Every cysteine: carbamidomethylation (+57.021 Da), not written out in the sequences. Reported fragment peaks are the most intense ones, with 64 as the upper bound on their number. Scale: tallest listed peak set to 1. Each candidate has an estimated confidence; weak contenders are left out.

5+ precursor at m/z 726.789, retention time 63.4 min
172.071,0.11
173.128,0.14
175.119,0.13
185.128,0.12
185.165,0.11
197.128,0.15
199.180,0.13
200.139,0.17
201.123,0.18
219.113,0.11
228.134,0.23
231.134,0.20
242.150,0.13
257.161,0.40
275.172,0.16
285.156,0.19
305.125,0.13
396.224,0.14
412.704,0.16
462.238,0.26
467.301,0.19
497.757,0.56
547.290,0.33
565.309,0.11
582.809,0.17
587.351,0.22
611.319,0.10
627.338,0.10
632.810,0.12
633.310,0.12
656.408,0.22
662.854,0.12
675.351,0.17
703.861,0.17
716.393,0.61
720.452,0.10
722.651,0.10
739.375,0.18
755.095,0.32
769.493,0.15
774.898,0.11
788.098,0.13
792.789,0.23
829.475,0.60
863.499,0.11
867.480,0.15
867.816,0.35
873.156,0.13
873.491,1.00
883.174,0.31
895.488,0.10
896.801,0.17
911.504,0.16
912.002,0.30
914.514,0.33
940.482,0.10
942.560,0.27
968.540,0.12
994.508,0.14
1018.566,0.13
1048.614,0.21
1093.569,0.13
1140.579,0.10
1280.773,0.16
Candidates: {"DTSGHRAVVAVAGQGAAASNHKEALAFAILEQALGAK": "highly likely, 90%"}
Share of listed intensity explained: 43%
Backbone bonds with an ion: 15 of 36
Source protein: AT02348p (UQCR-C2, Q9VV75)
Neutral mass: 3628.909 Da
What each peak is:
| m/z | ion |
|---|---|
| 716.39 | y7 |
| 829.48 | y8 |
| 497.76 | b10++ |
| 257.16 | y3-H2O |
| 547.29 | b11++ |
| 942.56 | y9 |
| 462.24 | b9++ |
| 228.13 | internal-VAG |
| 587.35 | y6 |
| 739.38 | b16++ |
| 201.12 | y2-NH3 |
| 675.35 | b14++ |
| 582.81 | b12++ |
| 896.80 | b28+++ |
| 703.86 | b15++ |
| 200.14 | y2-H2O |
| 412.70 | b8++ |
| 275.17 | y3 |
| 994.51 | b10 |
| 1093.57 | b11 |
| 242.15 | internal-AVA |
| 774.90 | b17++ |
| 611.32 | b13++ |

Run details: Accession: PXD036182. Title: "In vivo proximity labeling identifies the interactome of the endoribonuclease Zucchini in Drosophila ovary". The sample was obtained from Drosophila melanogaster. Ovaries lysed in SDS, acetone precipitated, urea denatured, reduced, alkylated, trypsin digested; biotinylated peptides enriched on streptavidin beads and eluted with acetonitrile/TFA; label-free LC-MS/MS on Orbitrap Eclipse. Conditions of this sample: material: ovary; genotype: transgenic Zucchini-TurboID; treatment: bait: Zucchini-TurboID; extract: streptavidin-enriched biotinylated peptides. The protease here was trypsin. Spectra were acquired by HCD fragmentation; the instrument was Orbitrap Eclipse.